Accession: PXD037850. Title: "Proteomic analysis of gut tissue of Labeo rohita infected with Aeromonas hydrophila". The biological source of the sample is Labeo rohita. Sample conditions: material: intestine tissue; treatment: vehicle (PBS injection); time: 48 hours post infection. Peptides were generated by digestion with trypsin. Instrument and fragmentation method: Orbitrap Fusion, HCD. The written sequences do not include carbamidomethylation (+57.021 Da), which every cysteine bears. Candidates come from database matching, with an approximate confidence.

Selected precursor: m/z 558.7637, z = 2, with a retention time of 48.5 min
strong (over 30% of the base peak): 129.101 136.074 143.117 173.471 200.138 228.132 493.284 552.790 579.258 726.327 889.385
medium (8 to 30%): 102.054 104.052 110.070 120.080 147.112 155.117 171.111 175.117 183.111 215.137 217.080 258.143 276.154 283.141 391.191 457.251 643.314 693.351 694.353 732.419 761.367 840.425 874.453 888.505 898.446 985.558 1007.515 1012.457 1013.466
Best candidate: NLYFSTDEK (confidence 0.99)
Molecular formula: C50H73N11O18
Theoretical neutral mass: 1115.5135 Da
Intensity explained: 51%
Bond coverage: 5 of 8
Observed mass: 1115.513 Da
Fragment annotation:
147.112  y(1)
276.154  y(2)
579.258  y(5)
726.327  y(6)
889.385  y(7)
228.132  b(2)
391.191  b(3)
129.101  y(1)-H2O
258.143  y(2)-H2O
200.138  a(2)
217.080  int(TD)
102.054  immonium E
120.080  immonium F
136.074  immonium Y